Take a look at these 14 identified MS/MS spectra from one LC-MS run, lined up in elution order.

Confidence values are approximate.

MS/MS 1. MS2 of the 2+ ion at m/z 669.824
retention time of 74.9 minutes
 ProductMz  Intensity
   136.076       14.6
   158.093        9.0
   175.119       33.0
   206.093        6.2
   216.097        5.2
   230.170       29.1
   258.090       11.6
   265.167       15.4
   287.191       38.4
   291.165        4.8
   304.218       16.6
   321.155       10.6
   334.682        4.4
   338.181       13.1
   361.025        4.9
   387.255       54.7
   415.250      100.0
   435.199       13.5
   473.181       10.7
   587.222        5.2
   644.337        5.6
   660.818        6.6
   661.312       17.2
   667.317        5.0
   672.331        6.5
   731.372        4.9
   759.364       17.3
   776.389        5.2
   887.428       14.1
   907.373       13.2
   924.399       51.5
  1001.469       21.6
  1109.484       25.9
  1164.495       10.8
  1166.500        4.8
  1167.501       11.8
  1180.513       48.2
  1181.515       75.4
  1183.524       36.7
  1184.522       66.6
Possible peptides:
1. [TMT6plex]-GQPC[Carbamidomethyl]SQNYR (confidence 0.99)
Source protein: Inorganic pyrophosphatase 2, mitochondrial (PPA2, Q9H2U2)
Taxon: Homo sapiens
Marked peaks:
| m/z | ion |
|---|---|
| 136.076 | imm(Y) |
| 158.093 | y1-NH3+ |
| 175.119 | y1+ |
| 216.097 | int(SQ) |
| 230.170 | whole tag |
| 258.090 | int(PC[Carbamidomethyl]) |
| 287.191 | b1+ |
| 321.155 | y2-NH3+ |
| 338.181 | y2+ |
| 387.255 | a2+ |
| 415.250 | b2+ |
| 435.199 | y3-NH3+ |
| 473.181 | int(QPC[Carbamidomethyl]S) |
| 587.222 | int(PC[Carbamidomethyl]SQN) |
| 644.337 | a4+ |
| 660.818 | precursor-H2O++ |
| 661.312 | precursor-NH3++ |
| 667.317 | y5+ |
| 672.331 | b4+ |
| 731.372 | a5+ |
| 759.364 | b5+ |
| 887.428 | b6+ |
| 907.373 | y7-NH3+ |
| 924.399 | y7+ |
| 1001.469 | b7+ |

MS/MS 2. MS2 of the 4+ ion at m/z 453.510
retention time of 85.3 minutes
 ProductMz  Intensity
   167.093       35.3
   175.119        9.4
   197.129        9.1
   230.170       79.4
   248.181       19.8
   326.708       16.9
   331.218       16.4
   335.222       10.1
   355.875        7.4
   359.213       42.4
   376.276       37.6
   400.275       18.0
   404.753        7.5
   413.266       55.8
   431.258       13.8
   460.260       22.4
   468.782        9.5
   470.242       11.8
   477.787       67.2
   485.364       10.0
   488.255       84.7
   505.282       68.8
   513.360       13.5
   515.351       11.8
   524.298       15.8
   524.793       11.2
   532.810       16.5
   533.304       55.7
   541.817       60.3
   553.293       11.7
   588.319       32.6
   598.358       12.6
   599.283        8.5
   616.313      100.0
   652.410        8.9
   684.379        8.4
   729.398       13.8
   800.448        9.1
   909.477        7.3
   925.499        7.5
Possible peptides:
1. [TMT6plex]-EEQLQEGVHRK[TMT6plex] (confidence 0.99)
Marked peaks:
| m/z | ion |
|---|---|
| 230.170 | whole tag |
| 326.708 | y3-NH3++ |
| 331.218 | a1+ |
| 335.222 | y3++ |
| 359.213 | b1+ |
| 376.276 | y1+ |
| 404.753 | y5-NH3++ |
| 413.266 | y5++ |
| 460.260 | a2+ |
| 468.782 | y6-H2O++ |
| 470.242 | b2-H2O+ |
| 477.787 | y6++ |
| 488.255 | b2+ |
| 515.351 | y2-NH3+ |
| 532.810 | y7-H2O++ |
| 533.304 | y7-NH3++ |
| 541.817 | y7++ |
| 588.319 | a3+ |
| 598.358 | y8++ |
| 599.283 | b3-NH3+ |
| 616.313 | b3+ |
| 652.410 | y3-NH3+ |
| 729.398 | b4+ |

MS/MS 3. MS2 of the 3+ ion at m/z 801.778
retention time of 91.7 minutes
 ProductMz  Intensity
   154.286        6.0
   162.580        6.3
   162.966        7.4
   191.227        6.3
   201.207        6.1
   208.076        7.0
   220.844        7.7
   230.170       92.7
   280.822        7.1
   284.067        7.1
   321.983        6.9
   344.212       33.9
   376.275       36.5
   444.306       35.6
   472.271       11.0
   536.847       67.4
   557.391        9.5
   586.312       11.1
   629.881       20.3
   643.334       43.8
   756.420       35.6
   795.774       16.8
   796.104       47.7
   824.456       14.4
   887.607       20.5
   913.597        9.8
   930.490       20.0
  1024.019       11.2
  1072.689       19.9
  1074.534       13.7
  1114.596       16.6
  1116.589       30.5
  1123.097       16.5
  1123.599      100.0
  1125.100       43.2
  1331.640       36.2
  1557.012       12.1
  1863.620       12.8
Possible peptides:
1. [TMT6plex]-NQGGGLSSSGAGEGQGPK[TMT6plex]K[TMT6plex] (confidence 0.99)
Source protein: Bifunctional glutamate/proline--tRNA ligase (EPRS1, P07814)
Taxon: Homo sapiens
Marked peaks:
| m/z | ion |
|---|---|
| 230.170 | whole tag |
| 344.212 | b1+ |
| 376.275 | y1+ |
| 444.306 | y4++ |
| 472.271 | b2+ |
| 536.847 | y6++ |
| 586.312 | b4+ |
| 629.881 | y8++ |
| 643.334 | b5+ |
| 756.420 | b6+ |
| 795.774 | precursor-H2O+++ |
| 796.104 | precursor-NH3+++ |
| 824.456 | y13++ |
| 887.607 | y4+ |
| 930.490 | b8+ |
| 1072.689 | y6+ |
| 1074.534 | b10+ |
| 1331.640 | b13+ |

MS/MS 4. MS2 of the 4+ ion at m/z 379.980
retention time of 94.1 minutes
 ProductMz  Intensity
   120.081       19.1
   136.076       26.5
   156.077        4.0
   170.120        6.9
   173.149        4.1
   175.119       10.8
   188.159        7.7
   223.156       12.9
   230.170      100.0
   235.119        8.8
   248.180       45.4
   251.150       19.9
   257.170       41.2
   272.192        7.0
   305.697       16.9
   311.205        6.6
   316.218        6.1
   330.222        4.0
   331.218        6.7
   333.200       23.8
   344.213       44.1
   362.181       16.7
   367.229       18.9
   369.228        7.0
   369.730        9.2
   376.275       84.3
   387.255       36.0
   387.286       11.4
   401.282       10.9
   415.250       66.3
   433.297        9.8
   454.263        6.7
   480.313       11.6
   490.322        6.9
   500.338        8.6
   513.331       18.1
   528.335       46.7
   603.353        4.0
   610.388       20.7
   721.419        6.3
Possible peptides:
1. [TMT6plex]-NAIHLEPHK[TMT6plex] (confidence 0.99)
Source protein: Headcase protein homolog (HECA, Q9UBI9)
Taxon: Homo sapiens
Marked peaks:
| m/z | ion |
|---|---|
| 223.156 | int(IH-CO) |
| 230.170 | whole tag |
| 235.119 | int(PH) |
| 251.150 | int(IH) |
| 257.170 | y2++ |
| 305.697 | y3++ |
| 316.218 | a1+ |
| 333.200 | b4++ |
| 344.213 | b1+ |
| 376.275 | y1+ |
| 387.255 | a2+ |
| 415.250 | b2+ |
| 454.263 | b6++ |
| 500.338 | a3+ |
| 513.331 | y2+ |
| 528.335 | b3+ |
| 610.388 | y3+ |
| 721.419 | y4-H2O+ |

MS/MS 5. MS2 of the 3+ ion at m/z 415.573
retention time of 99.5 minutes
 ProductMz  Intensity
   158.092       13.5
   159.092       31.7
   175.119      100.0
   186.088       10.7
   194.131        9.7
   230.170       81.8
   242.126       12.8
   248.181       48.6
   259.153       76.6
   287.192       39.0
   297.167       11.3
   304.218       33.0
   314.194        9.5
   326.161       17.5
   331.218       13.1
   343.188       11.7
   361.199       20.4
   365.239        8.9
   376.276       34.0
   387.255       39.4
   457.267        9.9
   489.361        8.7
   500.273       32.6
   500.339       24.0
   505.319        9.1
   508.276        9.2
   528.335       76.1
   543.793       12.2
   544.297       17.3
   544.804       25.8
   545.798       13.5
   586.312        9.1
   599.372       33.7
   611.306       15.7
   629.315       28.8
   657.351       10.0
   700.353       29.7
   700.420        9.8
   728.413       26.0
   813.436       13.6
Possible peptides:
1. [TMT6plex]-GQLAEWRR (confidence 0.99)
Source protein: Immunity-related GTPase family Q protein (IRGQ, Q8WZA9)
Taxon: Homo sapiens
Marked peaks:
| m/z | ion |
|---|---|
| 158.092 | y1-NH3+ |
| 159.092 | imm(W) |
| 175.119 | y1+ |
| 230.170 | whole tag |
| 259.153 | y3++ |
| 287.192 | b1+ |
| 314.194 | y2-NH3+ |
| 331.218 | y2+ |
| 343.188 | int(WR) |
| 387.255 | a2+ |
| 500.273 | y3-NH3+ |
| 500.339 | a3+ |
| 528.335 | b3+ |
| 599.372 | b4+ |
| 629.315 | y4-NH3+ |
| 700.353 | y5-NH3+ |
| 700.420 | a5+ |
| 728.413 | b5+ |
| 813.436 | y6-NH3+ |

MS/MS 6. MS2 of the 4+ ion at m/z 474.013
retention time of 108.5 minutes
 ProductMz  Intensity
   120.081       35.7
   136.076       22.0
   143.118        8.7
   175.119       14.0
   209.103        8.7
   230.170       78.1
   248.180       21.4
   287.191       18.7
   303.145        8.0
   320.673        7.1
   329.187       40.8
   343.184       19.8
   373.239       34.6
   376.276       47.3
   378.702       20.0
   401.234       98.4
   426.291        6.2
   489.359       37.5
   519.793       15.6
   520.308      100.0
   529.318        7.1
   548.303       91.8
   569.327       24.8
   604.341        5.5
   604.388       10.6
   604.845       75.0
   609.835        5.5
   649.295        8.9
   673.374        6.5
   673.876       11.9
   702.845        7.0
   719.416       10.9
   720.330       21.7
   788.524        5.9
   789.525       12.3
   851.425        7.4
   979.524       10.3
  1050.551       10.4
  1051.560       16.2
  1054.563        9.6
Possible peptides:
1. [TMT6plex]-GNFHAVYRDDLK[TMT6plex] (confidence 0.99)
Source protein: Protein S100-A8 (S100A8, P05109)
Taxon: Homo sapiens
Marked peaks:
| m/z | ion |
|---|---|
| 120.081 | imm(F) |
| 136.076 | imm(Y) |
| 209.103 | int(HA) |
| 230.170 | whole tag |
| 287.191 | b1+ |
| 343.184 | b4++ |
| 373.239 | a2+ |
| 376.276 | y1+ |
| 378.702 | b5++ |
| 401.234 | b2+ |
| 489.359 | y2+ |
| 519.793 | y6++ |
| 520.308 | a3+ |
| 548.303 | b3+ |
| 569.327 | y7++ |
| 604.388 | y3+ |
| 604.845 | y8++ |
| 673.374 | y9++ |
| 702.845 | b10++ |
| 719.416 | y4+ |

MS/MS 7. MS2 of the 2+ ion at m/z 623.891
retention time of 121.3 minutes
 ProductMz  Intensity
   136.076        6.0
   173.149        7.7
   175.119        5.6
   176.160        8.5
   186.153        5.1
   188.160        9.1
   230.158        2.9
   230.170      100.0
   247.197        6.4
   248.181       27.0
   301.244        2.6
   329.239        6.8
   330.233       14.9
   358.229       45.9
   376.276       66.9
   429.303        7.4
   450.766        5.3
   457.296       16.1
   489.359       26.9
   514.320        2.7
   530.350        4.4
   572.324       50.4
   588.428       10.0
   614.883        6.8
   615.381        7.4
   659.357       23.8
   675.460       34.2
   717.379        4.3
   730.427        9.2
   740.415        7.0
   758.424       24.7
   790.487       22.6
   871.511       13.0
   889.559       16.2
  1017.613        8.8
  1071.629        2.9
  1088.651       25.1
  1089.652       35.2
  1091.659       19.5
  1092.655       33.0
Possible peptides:
1. [TMT6plex]-QVDSVLK[TMT6plex] (confidence 0.99)
Marked peaks:
| m/z | ion |
|---|---|
| 230.170 | whole tag |
| 330.233 | a1+ |
| 358.229 | b1+ |
| 376.276 | y1+ |
| 429.303 | a2+ |
| 457.296 | b2+ |
| 489.359 | y2+ |
| 572.324 | b3+ |
| 588.428 | y3+ |
| 614.883 | precursor-H2O++ |
| 615.381 | precursor-NH3++ |
| 659.357 | b4+ |
| 675.460 | y4+ |
| 730.427 | a5+ |
| 740.415 | b5-H2O+ |
| 758.424 | b5+ |
| 790.487 | y5+ |
| 871.511 | b6+ |
| 889.559 | y6+ |

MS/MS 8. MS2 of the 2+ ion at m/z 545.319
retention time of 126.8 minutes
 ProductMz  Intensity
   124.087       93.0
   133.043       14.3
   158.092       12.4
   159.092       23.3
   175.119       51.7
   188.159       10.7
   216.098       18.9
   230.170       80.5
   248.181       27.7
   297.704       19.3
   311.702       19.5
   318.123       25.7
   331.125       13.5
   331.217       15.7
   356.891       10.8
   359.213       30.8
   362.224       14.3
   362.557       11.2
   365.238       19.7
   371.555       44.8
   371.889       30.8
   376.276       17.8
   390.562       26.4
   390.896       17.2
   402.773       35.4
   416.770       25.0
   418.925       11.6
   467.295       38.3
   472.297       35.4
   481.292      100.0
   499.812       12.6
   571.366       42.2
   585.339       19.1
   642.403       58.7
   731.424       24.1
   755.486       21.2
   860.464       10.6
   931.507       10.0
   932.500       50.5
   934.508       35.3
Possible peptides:
1. [TMT6plex]-ELVALC[Carbamidomethyl]R (confidence 0.99)
Source protein: Epiplakin (EPPK1, P58107)
Taxon: Homo sapiens
Marked peaks:
| m/z | ion |
|---|---|
| 133.043 | imm(C(cam)) |
| 158.092 | y1-NH3+ |
| 175.119 | y1+ |
| 230.170 | whole tag |
| 318.123 | y2-NH3+ |
| 331.217 | a1+ |
| 359.213 | b1+ |
| 472.297 | b2+ |
| 571.366 | b3+ |
| 642.403 | b4+ |
| 731.424 | y6+ |
| 755.486 | b5+ |

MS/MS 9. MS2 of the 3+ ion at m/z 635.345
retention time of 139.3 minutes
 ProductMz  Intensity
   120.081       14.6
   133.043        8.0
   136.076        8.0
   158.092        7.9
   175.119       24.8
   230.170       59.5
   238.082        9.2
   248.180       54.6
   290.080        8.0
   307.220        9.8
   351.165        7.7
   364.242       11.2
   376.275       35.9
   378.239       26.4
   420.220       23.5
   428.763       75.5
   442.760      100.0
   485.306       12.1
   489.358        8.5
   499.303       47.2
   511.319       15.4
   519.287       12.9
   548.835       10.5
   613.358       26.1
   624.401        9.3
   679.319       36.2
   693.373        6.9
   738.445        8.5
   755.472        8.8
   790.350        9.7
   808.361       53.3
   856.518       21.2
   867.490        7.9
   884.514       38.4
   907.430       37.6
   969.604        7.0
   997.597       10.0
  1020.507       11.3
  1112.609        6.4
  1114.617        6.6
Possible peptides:
1. [TMT6plex]-RAALNELVEC[Carbamidomethyl]VGSTR (confidence 0.99)
Source protein: Serine/threonine-protein phosphatase 2A 56 kDa regulatory subunit beta isoform (PPP2R5B, Q15173)
Taxon: Homo sapiens
Marked peaks:
| m/z | ion |
|---|---|
| 133.043 | imm(C(cam)) |
| 158.092 | y1-NH3+ |
| 175.119 | y1+ |
| 230.170 | whole tag |
| 290.080 | int(EC[Carbamidomethyl]) |
| 378.239 | b5++ |
| 420.220 | y4+ |
| 442.760 | b6++ |
| 499.303 | b7++ |
| 511.319 | b3-NH3+ |
| 519.287 | y5+ |
| 548.835 | b8++ |
| 613.358 | b9++ |
| 624.401 | b4-NH3+ |
| 679.319 | y6+ |
| 693.373 | b10++ |
| 738.445 | b5-NH3+ |
| 755.472 | b5+ |
| 790.350 | y7-H2O+ |
| 808.361 | y7+ |
| 856.518 | a6+ |
| 867.490 | b6-NH3+ |
| 884.514 | b6+ |
| 907.430 | y8+ |
| 969.604 | a7+ |
| 997.597 | b7+ |
| 1020.507 | y9+ |

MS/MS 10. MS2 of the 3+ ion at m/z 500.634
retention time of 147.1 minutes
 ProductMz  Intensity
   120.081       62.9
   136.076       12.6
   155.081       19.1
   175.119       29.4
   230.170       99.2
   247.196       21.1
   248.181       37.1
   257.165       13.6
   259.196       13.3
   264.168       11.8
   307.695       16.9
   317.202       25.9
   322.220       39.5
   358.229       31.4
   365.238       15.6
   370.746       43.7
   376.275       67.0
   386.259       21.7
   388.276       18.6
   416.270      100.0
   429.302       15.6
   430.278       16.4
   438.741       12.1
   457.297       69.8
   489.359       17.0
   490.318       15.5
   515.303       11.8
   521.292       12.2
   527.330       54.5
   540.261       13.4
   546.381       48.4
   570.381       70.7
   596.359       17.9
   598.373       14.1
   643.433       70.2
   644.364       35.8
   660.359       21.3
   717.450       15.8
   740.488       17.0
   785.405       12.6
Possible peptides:
1. [TMT6plex]-GAVLFGQAPGVVR (confidence 0.99)
Source protein: Heat shock 70 kDa protein 12B (HSPA12B, Q96MM6)
Taxon: Homo sapiens
Marked peaks:
| m/z | ion |
|---|---|
| 120.081 | imm(F) |
| 175.119 | y1+ |
| 230.170 | whole tag |
| 259.196 | a1+ |
| 264.168 | y5++ |
| 358.229 | b2+ |
| 429.302 | a3+ |
| 430.278 | y4+ |
| 457.297 | b3+ |
| 527.330 | y5+ |
| 570.381 | b4+ |
| 717.450 | b5+ |

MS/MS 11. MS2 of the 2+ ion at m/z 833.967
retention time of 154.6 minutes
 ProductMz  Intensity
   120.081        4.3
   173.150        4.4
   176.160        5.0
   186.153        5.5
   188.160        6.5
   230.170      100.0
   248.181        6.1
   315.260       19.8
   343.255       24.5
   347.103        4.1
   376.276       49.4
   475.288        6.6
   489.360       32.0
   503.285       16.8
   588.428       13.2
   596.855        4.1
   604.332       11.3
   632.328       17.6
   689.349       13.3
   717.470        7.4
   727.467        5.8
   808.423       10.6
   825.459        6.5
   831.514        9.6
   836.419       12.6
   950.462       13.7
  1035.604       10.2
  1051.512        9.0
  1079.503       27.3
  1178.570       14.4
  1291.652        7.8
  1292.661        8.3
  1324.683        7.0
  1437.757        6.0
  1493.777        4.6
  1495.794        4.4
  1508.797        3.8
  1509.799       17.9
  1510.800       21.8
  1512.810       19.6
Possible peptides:
1. [TMT6plex]-LC[Carbamidomethyl]EGFNEVLK[TMT6plex] (confidence 0.99)
Source protein: Coiled-coil-helix-coiled-coil-helix domain-containing protein 2 (CHCHD2, Q9Y6H1)
Taxon: Homo sapiens
Marked peaks:
| m/z | ion |
|---|---|
| 120.081 | imm(F) |
| 230.170 | whole tag |
| 315.260 | a1+ |
| 343.255 | b1+ |
| 347.103 | int(C[Carbamidomethyl]EG) |
| 376.276 | y1+ |
| 475.288 | a2+ |
| 489.360 | y2+ |
| 503.285 | b2+ |
| 588.428 | y3+ |
| 604.332 | a3+ |
| 632.328 | b3+ |
| 689.349 | b4+ |
| 717.470 | y4+ |
| 808.423 | a5+ |
| 825.459 | precursor-NH3++ |
| 831.514 | y5+ |
| 836.419 | b5+ |
| 950.462 | b6+ |
| 1035.604 | y7+ |
| 1051.512 | a7+ |
| 1079.503 | b7+ |
| 1178.570 | b8+ |
| 1291.652 | b9+ |
| 1292.661 | b9+ iso1 |
| 1324.683 | y9+ |

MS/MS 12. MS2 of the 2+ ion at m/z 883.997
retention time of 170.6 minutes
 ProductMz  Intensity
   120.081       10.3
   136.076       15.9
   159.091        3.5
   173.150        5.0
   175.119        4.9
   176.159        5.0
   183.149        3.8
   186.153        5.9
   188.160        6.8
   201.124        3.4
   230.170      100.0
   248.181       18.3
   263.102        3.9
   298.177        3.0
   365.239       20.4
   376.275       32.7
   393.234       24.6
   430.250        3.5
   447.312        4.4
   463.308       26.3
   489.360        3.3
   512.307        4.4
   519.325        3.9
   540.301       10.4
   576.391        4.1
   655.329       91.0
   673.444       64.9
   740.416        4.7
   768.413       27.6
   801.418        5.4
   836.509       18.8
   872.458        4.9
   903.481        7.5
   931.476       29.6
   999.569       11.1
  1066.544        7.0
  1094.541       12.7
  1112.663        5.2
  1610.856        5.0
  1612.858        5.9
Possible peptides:
1. [TMT6plex]-YFDIYYPLSK[TMT6plex] (confidence 0.90)
Source protein: Endoplasmic reticulum aminopeptidase 2 (ERAP2, Q6P179)
Taxon: Homo sapiens
Marked peaks:
| m/z | ion |
|---|---|
| 120.081 | imm(F) |
| 136.076 | imm(Y) |
| 201.124 | int(LS) |
| 230.170 | whole tag |
| 263.102 | int(FD) |
| 298.177 | int(PLS) |
| 365.239 | a1+ |
| 376.275 | y1+ |
| 393.234 | b1+ |
| 463.308 | y2+ |
| 512.307 | a2+ |
| 540.301 | b2+ |
| 576.391 | y3+ |
| 655.329 | b3+ |
| 673.444 | y4+ |
| 740.416 | a4+ |
| 768.413 | b4+ |
| 836.509 | y5+ |
| 903.481 | a5+ |
| 931.476 | b5+ |
| 999.569 | y6+ |
| 1066.544 | a6+ |
| 1094.541 | b6+ |
| 1112.663 | y7+ |

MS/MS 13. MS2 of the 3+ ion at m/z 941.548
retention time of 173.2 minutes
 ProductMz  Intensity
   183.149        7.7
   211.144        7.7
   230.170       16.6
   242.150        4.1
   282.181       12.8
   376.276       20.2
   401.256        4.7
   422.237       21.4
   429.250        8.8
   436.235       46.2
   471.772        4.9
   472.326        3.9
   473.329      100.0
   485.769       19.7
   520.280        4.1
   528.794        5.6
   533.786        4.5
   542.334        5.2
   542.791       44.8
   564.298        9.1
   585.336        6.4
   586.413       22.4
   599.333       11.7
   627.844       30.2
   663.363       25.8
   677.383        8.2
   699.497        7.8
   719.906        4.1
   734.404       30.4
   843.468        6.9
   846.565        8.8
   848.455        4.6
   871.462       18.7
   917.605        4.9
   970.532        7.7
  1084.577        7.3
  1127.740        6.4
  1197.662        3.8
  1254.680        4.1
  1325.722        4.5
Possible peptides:
1. [TMT6plex]-YGNLGHVNIGAIQEPLAFILPK[TMT6plex] (confidence 0.99)
Source protein: Conserved oligomeric Golgi complex subunit 8 (COG8, Q96MW5)
Taxon: Homo sapiens
Marked peaks:
| m/z | ion |
|---|---|
| 183.149 | int(PL-CO) |
| 211.144 | int(PL) |
| 230.170 | whole tag |
| 242.150 | int(IQ) |
| 282.181 | int(PLA) |
| 376.276 | y1+ |
| 429.250 | int(PLAF) |
| 436.235 | b6++ |
| 473.329 | y2+ |
| 485.769 | b7++ |
| 533.786 | b8-H2O++ |
| 542.334 | int(PLAFI) |
| 542.791 | b8++ |
| 564.298 | b3+ |
| 586.413 | y3+ |
| 599.333 | b9++ |
| 627.844 | b10++ |
| 663.363 | b11++ |
| 677.383 | b4+ |
| 699.497 | y4+ |
| 719.906 | b12++ |
| 734.404 | b5+ |
| 843.468 | a6+ |
| 846.565 | y5+ |
| 848.455 | b14++ |
| 871.462 | b6+ |
| 917.605 | y6+ |
| 970.532 | b7+ |
| 1084.577 | b8+ |
| 1127.740 | y8+ |
| 1197.662 | b9+ |
| 1254.680 | b10+ |
| 1325.722 | b11+ |

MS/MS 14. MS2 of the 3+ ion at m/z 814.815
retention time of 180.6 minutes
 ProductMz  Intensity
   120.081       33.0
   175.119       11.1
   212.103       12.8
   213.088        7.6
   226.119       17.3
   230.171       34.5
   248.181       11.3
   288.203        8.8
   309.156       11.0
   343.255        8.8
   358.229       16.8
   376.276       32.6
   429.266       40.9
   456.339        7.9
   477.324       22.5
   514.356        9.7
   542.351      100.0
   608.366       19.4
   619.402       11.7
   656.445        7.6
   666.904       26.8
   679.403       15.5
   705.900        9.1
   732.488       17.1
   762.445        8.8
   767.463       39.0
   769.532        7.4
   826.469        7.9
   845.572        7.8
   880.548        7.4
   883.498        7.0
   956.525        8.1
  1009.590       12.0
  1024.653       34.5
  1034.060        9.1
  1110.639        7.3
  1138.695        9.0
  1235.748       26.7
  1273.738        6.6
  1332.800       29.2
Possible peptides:
1. [TMT6plex]-QALPQLETPPNPSALLALLAR (confidence 0.99)
Source protein: Calmodulin-regulated spectrin-associated protein 3 (CAMSAP3, Q9P1Y5)
Taxon: Homo sapiens
Marked peaks:
| m/z | ion |
|---|---|
| 175.119 | y1+ |
| 212.103 | int(PN) |
| 226.119 | int(PQ) |
| 230.171 | whole tag |
| 309.156 | int(PPN) |
| 358.229 | b1+ |
| 429.266 | b2+ |
| 514.356 | a3+ |
| 542.351 | b3+ |
| 656.445 | y6+ |
| 666.904 | y13++ |
| 767.463 | b5+ |
| 769.532 | y7+ |
| 880.548 | b6+ |
| 1009.590 | b7+ |
| 1024.653 | y10+ |
| 1110.639 | b8+ |
| 1138.695 | y11+ |
| 1235.748 | y12+ |
| 1332.800 | y13+ |

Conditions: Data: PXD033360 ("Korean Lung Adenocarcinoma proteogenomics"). The sample originates from Homo sapiens. Proteogenomic study of lung adenocarcinoma in never-smokers lacking EGFR and ALK alterations, integrating genome, transcriptome and TMT-based proteome and phosphoproteome of tumors and adjacent normal tissue. Tumors were classified into proliferation, immune, angiogenesis and metabolism subgroups with distinct outcomes. Each run is one high-pH fraction of a TMT 10-plex set mixing several patients' samples. Recorded for this sample: material: lung tissue; clinical group: never-smoker lung adenocarcinoma without EGFR or ALK alteration; extract: tryptic peptides, high-pH reversed-phase fraction, global proteome; fraction: 21. Enzyme used for proteolysis: trypsin. Mass spectrometer Q Exactive, fragmentation HCD.